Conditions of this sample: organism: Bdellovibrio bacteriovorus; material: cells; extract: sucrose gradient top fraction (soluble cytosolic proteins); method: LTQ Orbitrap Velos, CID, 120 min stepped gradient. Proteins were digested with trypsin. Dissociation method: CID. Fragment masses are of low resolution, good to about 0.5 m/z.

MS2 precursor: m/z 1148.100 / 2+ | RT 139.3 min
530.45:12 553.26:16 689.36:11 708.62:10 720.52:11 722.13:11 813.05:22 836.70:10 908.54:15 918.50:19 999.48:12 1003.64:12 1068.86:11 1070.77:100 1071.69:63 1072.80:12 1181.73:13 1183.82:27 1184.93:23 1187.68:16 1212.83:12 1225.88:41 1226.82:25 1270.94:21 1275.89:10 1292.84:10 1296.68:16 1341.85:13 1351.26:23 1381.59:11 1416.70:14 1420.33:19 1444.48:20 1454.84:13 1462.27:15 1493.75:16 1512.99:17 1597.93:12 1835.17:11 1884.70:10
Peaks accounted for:
- 1070.77: y10
- 1183.82: y11 +I
- 1296.68: y12 +L
- 553.26: b4
- 999.48: b8
- 1225.88: b10 +LI
- 1071.69: y10 13C
- 1184.93: y11 13C
- 1226.82: b10 13C
Best hit: M(ox)EEFFGEILIPAESVVELVK [60%]
Observed mass: 2294.185 Da